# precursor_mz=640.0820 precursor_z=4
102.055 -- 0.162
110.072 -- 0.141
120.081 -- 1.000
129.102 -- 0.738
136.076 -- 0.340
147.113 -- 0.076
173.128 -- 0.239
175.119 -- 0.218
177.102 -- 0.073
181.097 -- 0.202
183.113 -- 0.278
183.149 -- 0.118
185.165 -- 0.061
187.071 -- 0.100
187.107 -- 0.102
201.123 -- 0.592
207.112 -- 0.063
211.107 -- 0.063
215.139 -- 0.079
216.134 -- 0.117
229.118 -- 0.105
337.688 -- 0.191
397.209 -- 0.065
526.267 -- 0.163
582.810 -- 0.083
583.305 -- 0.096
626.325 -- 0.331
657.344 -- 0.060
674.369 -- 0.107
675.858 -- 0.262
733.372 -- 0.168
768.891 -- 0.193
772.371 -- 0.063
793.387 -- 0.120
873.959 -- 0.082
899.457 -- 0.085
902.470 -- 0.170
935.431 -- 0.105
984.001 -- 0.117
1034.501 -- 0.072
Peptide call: EVFSKYGPIADVSIVYDQQSRR
P(correct): 99%
Formula: C114H177N31O36 | Calculated mass: 2556.2973 Da | Cleavages seen: 12 of 21 | Order not fixed by the main ion series: E1-V2, F3-K5, P8-I9, V15-D17, Q18-R21
Labelled peaks: 120.081 [imm. F] | 201.123 [a2] | 136.076 [imm. Y] | 626.325 [y10^2+] | 675.858 [y11^2+] | 175.119 [y1] | 768.891 [y13^2+] | 337.688 [y5^2+] | 902.470 [y16^2+] | 733.372 [y12^2+] | 526.267 [y8^2+] | 102.055 [a1] | 793.387 [b7-18] | 216.134 [internal SK] | 984.001 [y17^2+] | 674.369 [y5] | 935.431 [y7-17] | 229.118 [b2] | 187.107 [internal VS] | 187.071 [internal AD] | 583.305 [internal PIADVS] | 582.810 [y9^2+] | 873.959 [y15^2+] | 1034.501 [y8-17] | 397.209 [internal PIAD] | 772.371 [y6-17] | 211.107 [b2-18] | 657.344 [y5-17]

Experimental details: The sample comes from Homo sapiens. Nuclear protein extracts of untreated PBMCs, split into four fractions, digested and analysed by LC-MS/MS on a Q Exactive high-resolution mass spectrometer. Recorded for this sample: material: peripheral blood mononuclear cells; treatment: untreated control; extract: nuclear proteins; method: Q Exactive LC-MS/MS. Digestion was done with trypsin. The method of fragmentation was HCD.